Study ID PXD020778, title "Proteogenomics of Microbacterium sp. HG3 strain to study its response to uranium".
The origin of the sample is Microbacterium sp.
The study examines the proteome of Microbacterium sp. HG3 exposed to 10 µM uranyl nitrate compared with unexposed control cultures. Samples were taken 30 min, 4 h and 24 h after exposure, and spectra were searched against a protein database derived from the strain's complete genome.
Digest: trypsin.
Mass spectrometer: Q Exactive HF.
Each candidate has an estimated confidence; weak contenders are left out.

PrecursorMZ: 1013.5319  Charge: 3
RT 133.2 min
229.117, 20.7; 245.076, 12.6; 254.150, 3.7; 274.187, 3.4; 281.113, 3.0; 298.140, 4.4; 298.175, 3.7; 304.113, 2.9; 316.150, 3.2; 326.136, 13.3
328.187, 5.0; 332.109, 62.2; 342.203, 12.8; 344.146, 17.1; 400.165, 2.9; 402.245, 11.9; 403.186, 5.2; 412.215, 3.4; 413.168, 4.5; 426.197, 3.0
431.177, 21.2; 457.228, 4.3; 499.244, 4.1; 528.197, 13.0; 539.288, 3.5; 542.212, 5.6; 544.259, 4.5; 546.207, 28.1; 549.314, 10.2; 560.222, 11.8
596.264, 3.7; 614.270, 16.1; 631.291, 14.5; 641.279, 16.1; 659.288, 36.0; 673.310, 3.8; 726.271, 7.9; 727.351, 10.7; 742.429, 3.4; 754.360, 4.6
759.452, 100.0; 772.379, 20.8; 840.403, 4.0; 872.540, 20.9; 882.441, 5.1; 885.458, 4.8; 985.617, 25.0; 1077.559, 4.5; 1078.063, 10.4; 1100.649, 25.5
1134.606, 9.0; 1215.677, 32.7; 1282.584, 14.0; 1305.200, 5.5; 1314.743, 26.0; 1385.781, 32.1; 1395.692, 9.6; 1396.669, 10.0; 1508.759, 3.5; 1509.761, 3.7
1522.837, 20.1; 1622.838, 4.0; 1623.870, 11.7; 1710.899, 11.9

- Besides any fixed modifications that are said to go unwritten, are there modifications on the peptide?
  No.

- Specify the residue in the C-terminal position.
  Residue: arginine (R).

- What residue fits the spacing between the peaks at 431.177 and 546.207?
  The distance between the peaks is 115.030, which fits the residue mass of aspartate (D), 115.027.

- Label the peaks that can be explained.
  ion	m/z
int(EV)	229.117
int(DE)	245.076
y(2)	274.187
a(3)	304.113
int(DEV-H2O)	326.136
int(VDL)	328.187
b(3)	332.109
int(DLI)	342.203
int(DEV)	344.146
y(3)	402.245
b(4)-H2O	413.168
b(4)	431.177
int(EVDL)	457.228
b(5)-H2O	528.197
b(5)	546.207
y(4)	549.314
a(6)	631.291
b(6)-H2O	641.279
b(6)	659.288
y(6)-NH3	742.429
b(7)-H2O	754.360
y(6)	759.452
b(7)	772.379
y(7)	872.540
b(8)	885.458
y(8)	985.617
y(20)++	1077.559
y(20)++ isotope	1078.063
y(9)	1100.649
y(10)	1215.677
y(11)	1314.743
y(12)	1385.781
y(13)	1522.837
y(14)	1623.870
y(15)	1710.899

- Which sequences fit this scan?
  SDEVDLILGDGTLSTHAVDDLLPLFQVR
Assignment confidence: 0.99